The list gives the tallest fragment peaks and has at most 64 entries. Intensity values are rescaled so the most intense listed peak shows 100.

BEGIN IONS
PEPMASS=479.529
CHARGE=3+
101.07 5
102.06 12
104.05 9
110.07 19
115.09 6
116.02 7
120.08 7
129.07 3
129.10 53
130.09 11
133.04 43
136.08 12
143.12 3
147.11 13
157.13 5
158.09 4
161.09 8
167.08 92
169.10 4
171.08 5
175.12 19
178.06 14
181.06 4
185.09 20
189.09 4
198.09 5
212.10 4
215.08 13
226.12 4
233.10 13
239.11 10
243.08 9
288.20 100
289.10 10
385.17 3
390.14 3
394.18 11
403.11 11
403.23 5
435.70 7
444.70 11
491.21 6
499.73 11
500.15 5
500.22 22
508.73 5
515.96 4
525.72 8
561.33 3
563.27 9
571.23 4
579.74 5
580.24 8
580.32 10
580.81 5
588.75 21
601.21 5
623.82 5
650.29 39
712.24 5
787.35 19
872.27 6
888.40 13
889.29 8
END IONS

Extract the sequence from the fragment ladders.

Precursor (3+) at m/z 479.529: neutral mass 1435.565 Da.

y series, C-terminal end first, starting from the mass of water plus a proton (19.018):
y1 175.12: +156.10 = R
y2 288.20: +113.08 = L/I
y3 403.23: +115.03 = D
y4 563.27: +160.04 = C(+57.02)
y5 650.29: +87.02 = S
y6 787.35: +137.06 = H
y7 888.40: +101.05 = T
Going from the last y ion to the whole peptide (MH+): 548.17 = a stretch of undetermined residues

So far the sequence reads [548.17 Da]THSC[Carbamidomethyl]DLR, with masses in place of the unread parts. L = Leu or Ile.

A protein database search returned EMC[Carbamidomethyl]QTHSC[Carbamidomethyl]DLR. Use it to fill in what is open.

548.17 Da is EMC[Carbamidomethyl]Q, whose residues add up to 548.172.
Total: 1435.564 Da calculated, 1435.565 Da from the precursor.

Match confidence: 0.99
Fragment ions: {"101.07": "imm. Q", "102.06": "a1", "104.05": "imm. M", "110.07": "imm. H", "133.04": "imm. C(cam)", "158.09": "y1-17", "175.12": "y1", "233.10": "a2", "239.11": "int TH", "243.08": "b2-18", "288.20": "y2", "289.10": "int C[Carbamidomethyl]Q", "385.17": "y6-18^2", "390.14": "int C[Carbamidomethyl]QT", "394.18": "y6^2", "403.11": "b3-18", "403.23": "y3", "435.70": "y7-18^2", "444.70": "y7^2", "499.73": "y8-18^2", "500.15": "int HSC[Carbamidomethyl]D", "500.22": "y8-17^2", "508.73": "y8^2", "563.27": "y4", "579.74": "y9-18^2", "580.24": "y9-17^2", "588.75": "y9^2", "650.29": "y5", "787.35": "y6", "888.40": "y7"}